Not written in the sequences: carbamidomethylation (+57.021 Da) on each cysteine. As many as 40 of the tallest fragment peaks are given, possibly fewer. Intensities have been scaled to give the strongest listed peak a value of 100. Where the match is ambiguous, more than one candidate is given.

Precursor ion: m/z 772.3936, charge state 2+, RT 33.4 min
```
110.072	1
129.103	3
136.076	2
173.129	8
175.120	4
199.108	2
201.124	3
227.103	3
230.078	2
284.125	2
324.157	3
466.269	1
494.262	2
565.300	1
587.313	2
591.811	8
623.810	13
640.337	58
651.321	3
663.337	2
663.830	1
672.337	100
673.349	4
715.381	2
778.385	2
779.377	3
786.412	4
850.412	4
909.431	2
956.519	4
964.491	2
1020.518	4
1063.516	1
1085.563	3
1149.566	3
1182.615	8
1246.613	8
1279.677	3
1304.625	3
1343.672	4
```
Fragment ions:
mz,ion
175.120,y1
651.321,y5
779.377,y6
850.412,y7
1020.518,y9
1149.566,y10
1246.613,y11
623.810,y11^2+
1343.672,y12
672.337,y12^2+
201.124,b2
587.313,y5-CH4SO
786.412,y7-CH4SO
956.519,y9-CH4SO
1085.563,y10-CH4SO
1182.615,y11-CH4SO
591.811,y11-CH4SO^2+
1279.677,y12-CH4SO
640.337,y12-CH4SO^2+
663.337,y12-H2O^2+
663.830,y12-NH3^2+
173.129,a2
199.108,internal-PE-CO
227.103,internal-PE
284.125,internal-PEG
324.157,internal-PPE
494.262,internal-PPEGL
565.300,internal-PPEGLA
Best hit: SIPPEGLAQSELM(ox)R
Reliability: 0.99
PTMs: oxidation on M13
Error: +0.9 ppm
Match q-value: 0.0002
Protein's organism: Homo sapiens
Neutral mass: 1542.773 Da

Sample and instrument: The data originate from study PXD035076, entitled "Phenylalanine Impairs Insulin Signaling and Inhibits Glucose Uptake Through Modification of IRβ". The origin of the sample is Homo sapiens. The study asks whether phenylalanine impairs insulin signalling by modifying the insulin receptor. FLAG-tagged insulin receptor was expressed in HepG2 cells grown without or with methyl-phenylalanine, immunoprecipitated and analysed by LC-MS/MS to detect phenylalanylation of lysine 1057/1079 of the receptor beta chain. Recorded for this sample: strain: HepG2; material: cells; genotype: ectopic expression of FLAG-tagged insulin receptor; extract: anti-FLAG immunoprecipitation of insulin receptor, on-bead trypsin digest. Proteolytic enzyme: trypsin. Acquisition: HCD on Orbitrap Fusion Lumos.